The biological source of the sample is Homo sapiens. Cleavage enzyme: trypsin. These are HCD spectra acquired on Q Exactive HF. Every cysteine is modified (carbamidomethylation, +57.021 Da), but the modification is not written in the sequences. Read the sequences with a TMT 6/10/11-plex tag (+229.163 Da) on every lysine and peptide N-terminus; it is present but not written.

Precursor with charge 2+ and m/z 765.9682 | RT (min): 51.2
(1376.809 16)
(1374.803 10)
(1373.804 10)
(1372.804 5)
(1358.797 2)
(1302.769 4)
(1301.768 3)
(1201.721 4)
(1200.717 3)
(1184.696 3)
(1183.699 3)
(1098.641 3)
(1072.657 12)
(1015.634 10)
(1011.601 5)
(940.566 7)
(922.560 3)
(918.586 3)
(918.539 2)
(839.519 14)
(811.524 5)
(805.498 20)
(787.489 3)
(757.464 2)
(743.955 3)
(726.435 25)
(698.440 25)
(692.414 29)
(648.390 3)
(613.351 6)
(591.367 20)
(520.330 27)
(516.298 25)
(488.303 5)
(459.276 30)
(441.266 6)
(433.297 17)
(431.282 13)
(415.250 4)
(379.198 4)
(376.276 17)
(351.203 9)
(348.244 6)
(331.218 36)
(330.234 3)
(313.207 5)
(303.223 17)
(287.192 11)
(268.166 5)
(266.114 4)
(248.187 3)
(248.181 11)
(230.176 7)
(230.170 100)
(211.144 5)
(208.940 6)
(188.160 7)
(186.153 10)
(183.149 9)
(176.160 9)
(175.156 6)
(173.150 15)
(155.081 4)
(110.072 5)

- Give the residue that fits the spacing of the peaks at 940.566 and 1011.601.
  Here the gap is 71.035, a match for alanine (A) with its residue mass of 71.037.

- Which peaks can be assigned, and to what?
  376.276 -> y1 +K; 433.297 -> y2 +G; 520.330 -> y3 +S; 591.367 -> y4 +A; 692.414 -> y5 +T; 805.498 -> y6 +L; 918.586 -> y7 +I; 1015.634 -> y8 +P; 1072.657 -> y9 +G; 1200.717 -> y10 +Q; 331.218 -> b1 +T; 459.276 -> b2 +Q; 516.298 -> b3 +G; 613.351 -> b4 +P; 726.435 -> b5 +I; 839.519 -> b6 +L; 940.566 -> b7 +T; 1011.601 -> b8 +A; 1098.641 -> b9 +S; 787.489 -> y6-H2O; 1183.699 -> y10-NH3; 441.266 -> b2-H2O; 922.560 -> b7-H2O; 303.223 -> a1; 431.282 -> a2; 488.303 -> a3; 698.440 -> a5; 811.524 -> a6; 155.081 -> GP internal; 183.149 -> PI-CO internal; 211.144 -> PI internal; 268.166 -> GPI internal; 230.170 -> whole tag; 1184.696 -> y10-NH3 iso1; 1201.721 -> y10 iso1

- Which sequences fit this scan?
  1. TQGPILTASGK [99%]

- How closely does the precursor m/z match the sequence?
  From the calculated m/z, 765.9664, an error of +2.3 ppm follows.